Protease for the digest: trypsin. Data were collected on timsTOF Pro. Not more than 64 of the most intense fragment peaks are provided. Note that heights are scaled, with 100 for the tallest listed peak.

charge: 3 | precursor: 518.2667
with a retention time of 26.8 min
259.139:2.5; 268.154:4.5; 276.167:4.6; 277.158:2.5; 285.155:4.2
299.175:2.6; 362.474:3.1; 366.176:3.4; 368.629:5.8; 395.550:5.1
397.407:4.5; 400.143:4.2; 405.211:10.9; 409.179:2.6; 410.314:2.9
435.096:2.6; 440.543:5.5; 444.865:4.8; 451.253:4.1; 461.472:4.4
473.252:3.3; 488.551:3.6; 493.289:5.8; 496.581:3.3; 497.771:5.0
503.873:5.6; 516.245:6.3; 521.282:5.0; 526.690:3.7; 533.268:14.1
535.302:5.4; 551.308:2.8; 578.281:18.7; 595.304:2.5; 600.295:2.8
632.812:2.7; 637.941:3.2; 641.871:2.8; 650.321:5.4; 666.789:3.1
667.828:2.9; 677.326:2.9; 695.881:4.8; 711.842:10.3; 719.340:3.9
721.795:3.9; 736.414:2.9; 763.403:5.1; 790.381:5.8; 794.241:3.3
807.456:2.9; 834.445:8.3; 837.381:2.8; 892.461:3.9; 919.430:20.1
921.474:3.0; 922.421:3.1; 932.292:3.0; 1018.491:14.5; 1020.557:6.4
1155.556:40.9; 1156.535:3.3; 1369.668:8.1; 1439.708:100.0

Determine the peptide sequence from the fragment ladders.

Precursor at m/z 518.2667 and 3+, hence neutral mass 1551.778 Da.

y ladder (C-terminus first), start = water + proton (19.018):
y2 276.167: +257.149 = a gap that fits E + K, or R + T (order open)
y3 405.211: +129.044 = E
y4 533.268: +128.057 = Q
y5 719.340: +186.072 = W
y6 790.381: +71.041 = A
y7 919.430: +129.049 = E
y8 1018.491: +99.061 = V
y9 1155.556: +137.065 = H
y? 1439.708: +284.152 = a gap that fits Q + R (order open)
Taking the last y ion from MH+ leaves 113.08 = L/I

For the b series, read from the N-terminus and start from a proton (1.007):
b? 299.175: +298.168 = a stretch of undetermined residues
b? 535.302: +236.127 = a gap that fits H + V (order open)
b? 763.403: +228.101 = a gap that fits D + L/I, or E + V, or M + P, or N + N (order open)
b? 834.445: +71.042 = A

The complement of y 1439.708 lies 185.09 from b 299.175: a gap that fits A + N, or G + Q (order open)
The complement of y 1155.556 lies 99.06 from b 299.175: V

These singly charged ions give only part of the sequence: L(185.09 Da)VHVEAWQE(257.149 Da). L is written for L/I.

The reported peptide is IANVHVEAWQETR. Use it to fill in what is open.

AN weighs 185.080, for the gap of 185.09.
TR weighs 257.149, for the gap of 257.149.
The peptide's calculated mass is 1551.779 Da.

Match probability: 99%
Fragment annotation:
  259.139 y2-NH3
  268.154 b5++
  276.167 y2
  285.155 int ANV
  299.175 b3
  366.176 int HVE
  405.211 y3
  516.245 y4-NH3
  533.268 y4
  535.302 b5
  578.281 y9++
  711.842 y12-NH3++
  719.340 y5
  763.403 b7
  790.381 y6
  834.445 b8
  919.430 y7
  1018.491 y8
  1155.556 y9
  1439.708 y12